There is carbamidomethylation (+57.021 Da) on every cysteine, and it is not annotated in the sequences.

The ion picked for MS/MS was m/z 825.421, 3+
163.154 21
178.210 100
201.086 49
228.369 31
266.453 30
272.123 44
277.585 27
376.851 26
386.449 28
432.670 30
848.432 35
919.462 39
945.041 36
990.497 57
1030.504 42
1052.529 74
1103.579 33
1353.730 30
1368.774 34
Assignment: AEAVADDETLDKLIAASDAVMVAR [0.90]
PTMs: none; Formula: C104H176N28O39S; Matched intensity: 43%; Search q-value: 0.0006; Precursor neutral mass: 2473.241 Da
Fragment assignments: y8 at 848.432; y9 at 919.462; y10 at 990.497; y11 at 1103.579; y20²⁺ at 1052.529; b2 at 201.086; b3 at 272.123

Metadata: Protease used: trypsin. These are HCD spectra acquired on Orbitrap Fusion Lumos.